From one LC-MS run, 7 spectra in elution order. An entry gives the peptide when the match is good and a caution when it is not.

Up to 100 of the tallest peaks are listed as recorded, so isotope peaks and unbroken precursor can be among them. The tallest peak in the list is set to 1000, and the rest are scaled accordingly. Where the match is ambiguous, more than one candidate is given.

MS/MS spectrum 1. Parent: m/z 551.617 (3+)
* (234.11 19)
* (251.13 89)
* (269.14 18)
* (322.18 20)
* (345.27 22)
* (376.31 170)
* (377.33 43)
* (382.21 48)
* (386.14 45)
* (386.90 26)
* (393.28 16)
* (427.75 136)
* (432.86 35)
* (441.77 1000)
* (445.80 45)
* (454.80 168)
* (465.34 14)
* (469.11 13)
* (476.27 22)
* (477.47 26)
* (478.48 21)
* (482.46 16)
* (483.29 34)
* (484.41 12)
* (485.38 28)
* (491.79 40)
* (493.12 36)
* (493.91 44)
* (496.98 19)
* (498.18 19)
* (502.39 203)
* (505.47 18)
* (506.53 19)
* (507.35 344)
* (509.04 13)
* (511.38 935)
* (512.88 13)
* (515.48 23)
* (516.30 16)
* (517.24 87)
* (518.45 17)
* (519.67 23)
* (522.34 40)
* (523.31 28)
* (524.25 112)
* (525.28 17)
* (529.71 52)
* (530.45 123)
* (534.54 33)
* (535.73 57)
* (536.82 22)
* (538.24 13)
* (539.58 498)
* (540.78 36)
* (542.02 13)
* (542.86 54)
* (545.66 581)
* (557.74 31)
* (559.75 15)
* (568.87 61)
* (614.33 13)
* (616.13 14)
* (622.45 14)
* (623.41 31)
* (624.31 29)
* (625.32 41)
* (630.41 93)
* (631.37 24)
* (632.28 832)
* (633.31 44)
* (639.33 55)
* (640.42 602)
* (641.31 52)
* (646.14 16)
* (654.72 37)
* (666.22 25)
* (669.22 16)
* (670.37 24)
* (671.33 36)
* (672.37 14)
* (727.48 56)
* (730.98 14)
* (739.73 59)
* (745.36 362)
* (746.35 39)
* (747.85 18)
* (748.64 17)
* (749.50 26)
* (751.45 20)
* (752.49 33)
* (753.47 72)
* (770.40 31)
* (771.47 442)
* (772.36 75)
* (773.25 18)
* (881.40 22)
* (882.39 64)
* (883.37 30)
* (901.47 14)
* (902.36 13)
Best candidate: (tmt)-DGN(deam)DLHMTYK(tmt)
Assignment confidence: 95%
What each peak is:
441.77 → b6++
511.38 → y6++
632.28 → b4
640.42 → y3
545.66 → p-H2O+++
771.47 → y4
745.36 → b5
507.35 → b7++
502.39 → y6-H2O++
376.31 → y1
454.80 → y5++
630.41 → b9-H2O++
517.24 → b3
772.36 → y4 M+1
753.47 → y4-H2O
882.39 → b6
568.87 → y7++
639.33 → b9++
641.31 → y3 M+1
633.31 → b4 M+1
377.33 → y1 M+1
522.34 → y2-NH3
746.35 → b5 M+1
623.41 → y3-NH3
557.74 → b8++
883.37 → b6 M+1
345.27 → b1

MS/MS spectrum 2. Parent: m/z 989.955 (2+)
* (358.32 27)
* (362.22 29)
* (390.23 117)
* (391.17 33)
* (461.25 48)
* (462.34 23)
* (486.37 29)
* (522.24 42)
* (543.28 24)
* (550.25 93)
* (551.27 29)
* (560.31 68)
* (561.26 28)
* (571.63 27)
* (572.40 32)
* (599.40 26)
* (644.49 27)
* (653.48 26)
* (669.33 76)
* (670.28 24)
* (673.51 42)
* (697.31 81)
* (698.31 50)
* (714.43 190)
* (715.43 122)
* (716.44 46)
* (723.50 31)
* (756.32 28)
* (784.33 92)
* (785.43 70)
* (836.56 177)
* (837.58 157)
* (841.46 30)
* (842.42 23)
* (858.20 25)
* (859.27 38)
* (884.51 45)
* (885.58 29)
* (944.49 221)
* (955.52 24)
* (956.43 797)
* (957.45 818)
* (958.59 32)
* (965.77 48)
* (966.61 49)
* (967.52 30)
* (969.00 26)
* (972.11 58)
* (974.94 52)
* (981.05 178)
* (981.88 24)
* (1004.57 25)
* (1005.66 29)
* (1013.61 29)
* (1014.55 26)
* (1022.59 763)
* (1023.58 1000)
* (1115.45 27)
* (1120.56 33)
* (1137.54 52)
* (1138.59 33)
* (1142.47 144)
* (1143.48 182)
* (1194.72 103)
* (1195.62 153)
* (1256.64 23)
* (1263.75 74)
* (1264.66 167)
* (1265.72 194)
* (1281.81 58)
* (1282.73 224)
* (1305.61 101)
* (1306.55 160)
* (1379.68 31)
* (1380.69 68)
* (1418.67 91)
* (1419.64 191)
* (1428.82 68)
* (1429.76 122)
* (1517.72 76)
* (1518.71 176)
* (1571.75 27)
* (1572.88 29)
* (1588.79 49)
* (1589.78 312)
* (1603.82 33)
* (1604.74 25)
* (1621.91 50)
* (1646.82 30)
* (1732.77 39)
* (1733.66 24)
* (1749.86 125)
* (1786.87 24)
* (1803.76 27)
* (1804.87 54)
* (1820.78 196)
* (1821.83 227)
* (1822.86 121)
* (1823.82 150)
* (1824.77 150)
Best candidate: (tmt)-C(cam)C(cam)FSGDGEYIVAGSAR picked at isotope +1
Assignment confidence: 99%
What each peak is:
956.43 → b6
1022.59 → y10
836.56 → y8
1264.66 → y13-NH3
1142.47 → b8
390.23 → y4 or b1
1194.72 → y12
1305.61 → b9
550.25 → b2
784.33 → b4
1418.67 → b10
697.31 → b3
1517.72 → b11
669.33 → a3
1263.75 → y13-H2O
560.31 → y6
1428.82 → y14
1137.54 → y11
461.25 → y5
673.51 → y7
522.24 → a2
1732.77 → b14
1138.59 → y11 M+1
1120.56 → y11-NH3
841.46 → b5
1013.61 → b7
362.22 → a1
551.27 → b2 M+1
756.32 → a4
561.26 → y6 M+1
1803.76 → b15
1004.57 → y10-H2O
1733.66 → b14 M+1
543.28 → y6-NH3

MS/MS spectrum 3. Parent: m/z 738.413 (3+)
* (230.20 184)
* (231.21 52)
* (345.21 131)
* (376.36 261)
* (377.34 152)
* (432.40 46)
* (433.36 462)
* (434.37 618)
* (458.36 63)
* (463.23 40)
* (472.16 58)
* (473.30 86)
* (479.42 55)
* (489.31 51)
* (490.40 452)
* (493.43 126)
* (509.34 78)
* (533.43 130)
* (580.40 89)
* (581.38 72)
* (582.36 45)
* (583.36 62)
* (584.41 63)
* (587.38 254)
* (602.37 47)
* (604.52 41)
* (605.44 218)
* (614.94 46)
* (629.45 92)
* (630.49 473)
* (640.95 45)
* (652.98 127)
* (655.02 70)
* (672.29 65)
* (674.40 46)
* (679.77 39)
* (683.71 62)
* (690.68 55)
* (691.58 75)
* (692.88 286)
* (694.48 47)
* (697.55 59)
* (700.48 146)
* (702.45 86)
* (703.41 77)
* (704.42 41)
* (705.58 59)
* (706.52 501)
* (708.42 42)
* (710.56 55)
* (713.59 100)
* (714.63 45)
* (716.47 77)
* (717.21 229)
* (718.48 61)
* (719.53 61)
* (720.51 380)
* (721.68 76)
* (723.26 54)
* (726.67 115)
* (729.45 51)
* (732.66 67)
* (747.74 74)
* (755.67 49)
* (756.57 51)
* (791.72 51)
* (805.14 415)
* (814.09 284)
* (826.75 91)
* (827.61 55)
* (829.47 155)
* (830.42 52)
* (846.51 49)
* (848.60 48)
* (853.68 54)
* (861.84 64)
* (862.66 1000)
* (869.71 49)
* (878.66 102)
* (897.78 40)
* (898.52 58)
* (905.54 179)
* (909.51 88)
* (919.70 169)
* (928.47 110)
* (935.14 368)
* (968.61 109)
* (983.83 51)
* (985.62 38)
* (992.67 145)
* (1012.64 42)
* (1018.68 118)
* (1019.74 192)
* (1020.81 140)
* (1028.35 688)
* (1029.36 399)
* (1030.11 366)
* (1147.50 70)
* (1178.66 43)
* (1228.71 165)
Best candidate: (tmt)-DLEIERPILGQN(deam)DNK(tmt)
Assignment confidence: 95%
What each peak is:
862.66 → b13++
490.40 → y2
805.14 → b12++
720.51 → y4
935.14 → y14++
692.88 → y10++
814.09 → y12++
376.36 → y1
587.38 → b3
605.44 → y3
905.54 → y6
919.70 → b14++
1228.71 → y9
829.47 → b5
700.48 → b4
345.21 → b1
493.43 → b6++
1018.68 → y7
968.61 → b6-NH3
878.66 → y13++
473.30 → y2-NH3
702.45 → y4-H2O
721.68 → y4 M+1
655.02 → b9++
458.36 → b2
848.60 → y5
614.94 → y9++
985.62 → b6

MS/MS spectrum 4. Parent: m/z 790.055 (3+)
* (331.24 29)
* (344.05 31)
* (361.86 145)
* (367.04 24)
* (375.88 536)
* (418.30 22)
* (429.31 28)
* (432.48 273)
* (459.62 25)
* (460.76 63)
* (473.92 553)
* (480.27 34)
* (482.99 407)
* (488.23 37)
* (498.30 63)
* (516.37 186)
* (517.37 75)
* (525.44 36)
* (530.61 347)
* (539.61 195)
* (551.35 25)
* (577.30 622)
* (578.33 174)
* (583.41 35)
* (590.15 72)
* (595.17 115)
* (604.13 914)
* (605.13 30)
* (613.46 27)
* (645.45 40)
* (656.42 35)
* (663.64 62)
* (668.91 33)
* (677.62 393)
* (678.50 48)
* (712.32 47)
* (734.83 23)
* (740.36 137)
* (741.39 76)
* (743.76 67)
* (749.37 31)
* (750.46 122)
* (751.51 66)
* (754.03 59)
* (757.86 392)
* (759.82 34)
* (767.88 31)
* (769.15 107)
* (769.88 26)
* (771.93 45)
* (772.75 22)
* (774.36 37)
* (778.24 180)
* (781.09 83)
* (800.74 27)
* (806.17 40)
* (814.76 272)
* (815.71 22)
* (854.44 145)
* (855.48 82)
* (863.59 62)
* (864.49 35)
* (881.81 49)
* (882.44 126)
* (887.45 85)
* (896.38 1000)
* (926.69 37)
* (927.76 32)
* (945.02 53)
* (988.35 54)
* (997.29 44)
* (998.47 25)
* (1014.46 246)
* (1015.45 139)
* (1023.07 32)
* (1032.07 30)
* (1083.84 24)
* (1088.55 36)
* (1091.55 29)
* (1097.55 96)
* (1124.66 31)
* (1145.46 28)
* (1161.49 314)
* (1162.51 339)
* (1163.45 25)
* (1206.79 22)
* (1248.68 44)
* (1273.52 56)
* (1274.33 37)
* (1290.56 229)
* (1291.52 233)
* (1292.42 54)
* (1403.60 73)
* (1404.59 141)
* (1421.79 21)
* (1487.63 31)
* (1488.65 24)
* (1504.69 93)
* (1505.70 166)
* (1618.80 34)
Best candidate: (tmt)-AAGSPHLTLEFC(cam)N(deam)YPSSMR
Assignment confidence: 65%
Other candidates: (tmt)-AAGSPHLTLEFC(cam)NYPSSMR picked at isotope +1 (25%)
What each peak is for the first candidate:
896.38 → b14++
604.13 → b10++
577.30 → y5
375.88 → b6++
482.99 → b8++
677.62 → b11++
757.86 → b12++
530.61 → b9-H2O++
1162.51 → y9
432.48 → b7++
814.76 → b13++
1291.52 → y10
539.61 → b9++
516.37 → b4
578.33 → y5 M+1
1505.70 → y12
1404.59 → y11
1015.45 → y8
740.36 → y6
750.46 → b6
595.17 → b10-H2O++
1097.55 → b18++
887.45 → b14-H2O++
741.39 → y6 M+1
517.37 → b4 M+1
751.51 → b6 M+1
498.30 → b4-H2O
863.59 → b7
1273.52 → y10-H2O
1292.42 → y10 M+1
945.02 → b15++
1274.33 → y10-H2O M+1
864.49 → b7 M+1
480.27 → y4
1618.80 → y13
1487.63 → y12-H2O
1032.07 → b17++
1145.46 → y9-NH3
429.31 → b3
613.46 → b5
1163.45 → y9 M+1
1206.79 → b10

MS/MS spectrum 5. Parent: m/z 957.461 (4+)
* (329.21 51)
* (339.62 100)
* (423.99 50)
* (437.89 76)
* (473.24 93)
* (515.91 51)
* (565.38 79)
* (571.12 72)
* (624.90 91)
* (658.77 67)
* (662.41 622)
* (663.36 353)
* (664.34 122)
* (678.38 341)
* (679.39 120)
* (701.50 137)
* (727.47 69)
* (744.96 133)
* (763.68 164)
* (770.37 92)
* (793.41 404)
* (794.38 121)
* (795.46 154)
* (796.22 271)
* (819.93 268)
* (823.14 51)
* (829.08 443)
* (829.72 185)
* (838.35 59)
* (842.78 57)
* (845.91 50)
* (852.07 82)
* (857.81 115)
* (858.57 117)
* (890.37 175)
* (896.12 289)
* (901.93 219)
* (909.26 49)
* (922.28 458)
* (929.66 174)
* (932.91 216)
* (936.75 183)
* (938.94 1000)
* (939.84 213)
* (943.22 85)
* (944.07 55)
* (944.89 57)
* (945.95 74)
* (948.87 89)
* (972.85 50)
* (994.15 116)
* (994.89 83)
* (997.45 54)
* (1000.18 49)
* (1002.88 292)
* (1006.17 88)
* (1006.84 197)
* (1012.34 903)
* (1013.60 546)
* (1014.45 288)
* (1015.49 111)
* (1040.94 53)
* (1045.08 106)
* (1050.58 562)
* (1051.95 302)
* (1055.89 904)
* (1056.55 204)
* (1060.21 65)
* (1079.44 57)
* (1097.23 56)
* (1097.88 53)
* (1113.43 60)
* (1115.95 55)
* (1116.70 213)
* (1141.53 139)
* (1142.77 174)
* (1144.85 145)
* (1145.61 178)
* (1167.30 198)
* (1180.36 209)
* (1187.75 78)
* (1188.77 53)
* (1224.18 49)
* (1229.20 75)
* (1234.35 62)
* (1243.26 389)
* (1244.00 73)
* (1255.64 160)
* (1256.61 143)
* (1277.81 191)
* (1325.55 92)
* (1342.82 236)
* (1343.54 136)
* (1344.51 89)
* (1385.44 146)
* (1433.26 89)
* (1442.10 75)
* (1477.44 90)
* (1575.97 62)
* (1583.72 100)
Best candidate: (tmt)-VPHDPVALEEHFRDDDEGPVSNQGYMPYLNR picked at isotope +1
Assignment confidence: 95%
What each peak is:
1055.89 → b26+++
662.41 → y5
1050.58 → y27+++
1013.60 → y8
829.08 → b20+++
793.41 → y6
663.36 → y5 M+1
678.38 → b4
1051.95 → b16++
896.12 → b22+++
1014.45 → y8 M+1
936.75 → b14++
763.68 → b18+++
1255.64 → y10
1144.85 → b18++
1256.61 → y10 M+1
1141.53 → y9
794.38 → y6 M+1
679.39 → b4 M+1
994.15 → b15++
473.24 → b7++
565.38 → y4
1187.75 → b9
437.89 → b6++
727.47 → b11++
1113.43 → y19++
1188.77 → b9 M+1
329.21 → b1

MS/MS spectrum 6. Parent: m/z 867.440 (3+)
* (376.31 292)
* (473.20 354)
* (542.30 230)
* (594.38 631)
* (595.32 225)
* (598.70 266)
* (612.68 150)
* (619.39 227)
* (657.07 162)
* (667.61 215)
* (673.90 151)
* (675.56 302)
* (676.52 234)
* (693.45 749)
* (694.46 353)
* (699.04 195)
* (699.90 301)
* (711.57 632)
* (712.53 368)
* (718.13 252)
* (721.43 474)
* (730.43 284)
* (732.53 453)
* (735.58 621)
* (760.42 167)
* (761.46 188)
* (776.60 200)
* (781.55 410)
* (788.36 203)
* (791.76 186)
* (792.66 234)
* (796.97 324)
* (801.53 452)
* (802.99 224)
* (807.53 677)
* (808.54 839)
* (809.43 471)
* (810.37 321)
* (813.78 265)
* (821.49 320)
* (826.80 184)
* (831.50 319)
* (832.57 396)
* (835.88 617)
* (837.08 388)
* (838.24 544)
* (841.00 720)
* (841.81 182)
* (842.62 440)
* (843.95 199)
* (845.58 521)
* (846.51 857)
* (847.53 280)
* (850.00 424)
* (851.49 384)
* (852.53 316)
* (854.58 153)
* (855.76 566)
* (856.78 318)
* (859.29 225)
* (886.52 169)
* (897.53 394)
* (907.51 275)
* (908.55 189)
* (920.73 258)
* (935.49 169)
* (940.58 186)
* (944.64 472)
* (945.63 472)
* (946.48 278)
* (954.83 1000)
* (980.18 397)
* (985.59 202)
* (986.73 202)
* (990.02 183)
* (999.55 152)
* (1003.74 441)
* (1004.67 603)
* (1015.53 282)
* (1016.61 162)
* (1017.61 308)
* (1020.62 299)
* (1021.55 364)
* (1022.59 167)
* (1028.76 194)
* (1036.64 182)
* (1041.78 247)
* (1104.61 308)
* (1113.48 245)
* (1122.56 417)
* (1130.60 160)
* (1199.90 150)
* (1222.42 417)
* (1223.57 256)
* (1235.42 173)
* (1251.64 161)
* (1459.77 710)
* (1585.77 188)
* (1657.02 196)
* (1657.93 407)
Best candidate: (tmt)-QLC(cam)EFLTEN(deam)GYAHNVSMK(tmt)
Assignment confidence: 50%
Other candidates: (tmt)-QLC(cam)EFLTENGYAHN(deam)VSMK(tmt) (20%); (tmt)-Q(deam)LC(cam)EFLTENGYAHNVSMK(tmt) (15%)
What each peak is for the first candidate:
954.83 → b14++
693.45 → y4
807.53 → y5
594.38 → y3
944.64 → y6
897.53 → b13++
694.46 → y4 M+1
1020.62 → b6
376.31 → y1
1015.53 → y7
907.51 → b5
595.32 → y3 M+1
985.59 → y15++
1657.02 → b12
908.55 → b5 M+1
1585.77 → b11
760.42 → b4
1016.61 → y7 M+1

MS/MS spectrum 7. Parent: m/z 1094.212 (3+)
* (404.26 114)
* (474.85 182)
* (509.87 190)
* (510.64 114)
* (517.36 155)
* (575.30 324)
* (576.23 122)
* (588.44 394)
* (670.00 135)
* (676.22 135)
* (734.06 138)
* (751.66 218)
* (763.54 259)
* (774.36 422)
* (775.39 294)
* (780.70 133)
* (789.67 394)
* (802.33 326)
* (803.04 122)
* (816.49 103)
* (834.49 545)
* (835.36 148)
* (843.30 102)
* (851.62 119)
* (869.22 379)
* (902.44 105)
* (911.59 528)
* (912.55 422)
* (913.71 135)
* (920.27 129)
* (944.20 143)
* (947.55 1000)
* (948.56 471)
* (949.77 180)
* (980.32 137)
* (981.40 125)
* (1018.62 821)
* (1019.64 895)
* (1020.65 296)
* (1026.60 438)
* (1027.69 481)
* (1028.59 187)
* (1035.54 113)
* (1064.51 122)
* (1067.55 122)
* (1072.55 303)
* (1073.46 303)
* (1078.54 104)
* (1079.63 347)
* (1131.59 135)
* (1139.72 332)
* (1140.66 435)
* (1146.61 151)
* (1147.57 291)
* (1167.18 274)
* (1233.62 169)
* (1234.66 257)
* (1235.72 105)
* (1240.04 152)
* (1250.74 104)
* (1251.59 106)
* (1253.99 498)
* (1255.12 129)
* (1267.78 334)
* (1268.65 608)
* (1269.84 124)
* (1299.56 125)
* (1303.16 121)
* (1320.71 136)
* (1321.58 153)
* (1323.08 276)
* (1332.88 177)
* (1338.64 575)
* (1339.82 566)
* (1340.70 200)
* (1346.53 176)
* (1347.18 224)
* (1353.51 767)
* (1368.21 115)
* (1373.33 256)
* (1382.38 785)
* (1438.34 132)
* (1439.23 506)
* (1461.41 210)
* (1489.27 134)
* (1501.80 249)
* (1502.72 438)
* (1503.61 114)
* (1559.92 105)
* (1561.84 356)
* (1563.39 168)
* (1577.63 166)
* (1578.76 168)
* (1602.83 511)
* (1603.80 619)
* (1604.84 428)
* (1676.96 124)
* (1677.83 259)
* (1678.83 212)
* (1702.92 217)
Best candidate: (tmt)-ETDTSALAAGSSQEVTYAQ(deam)LDHWALTQR picked at isotope +1
Assignment confidence: 55%
Other candidates: (tmt)-ETDTSALAAGSSQ(deam)EVTYAQLDHWALTQR picked at isotope +1 (30%)
What each peak is for the first candidate:
947.55 → b7
1018.62 → b8
1382.38 → b24++
1353.51 → y25++
1603.80 → y13
1268.65 → y10
834.49 → b6
911.59 → y7
1253.99 → b22++
948.56 → b7 M+1
1502.72 → y12
1026.60 → y8
1604.84 → y13 M+1
588.44 → y5
789.67 → b14++
869.22 → y24+++
1139.72 → y9
575.30 → b3
1167.18 → y21++
763.54 → b5
1373.33 → b24-H2O++
1702.92 → y14
1461.41 → y27++
1233.62 → b11
517.36 → y4
1146.61 → b10
835.36 → b6 M+1
1320.71 → b12
1131.59 → y20++
1489.27 → b26++
780.70 → b14-H2O++
1269.84 → y10 M+1
1676.96 → b15
1067.55 → y18++
576.23 → b3 M+1
404.26 → y3
1503.61 → y12 M+1
816.49 → b6-H2O or y22+++

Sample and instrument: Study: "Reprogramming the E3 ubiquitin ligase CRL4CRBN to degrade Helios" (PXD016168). Origin (species): Homo sapiens. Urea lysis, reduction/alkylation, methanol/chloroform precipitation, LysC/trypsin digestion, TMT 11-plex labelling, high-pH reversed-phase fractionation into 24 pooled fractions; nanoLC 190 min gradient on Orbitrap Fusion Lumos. Sample conditions: run type: fraction series; strain: Jurkat; material: cells; health: T-cell acute lymphoblastic leukemia cell line; time: 4 hours; tmt channels: vehicle (DMSO) x3, ALV1 1 µM, ALV2 1 µM; fraction: 9. The protease used was trypsin. Mass spectrometer: Orbitrap Fusion Lumos. Fragmentation method: CID. Low-resolution MS/MS; allow 0.5 m/z on fragment masses.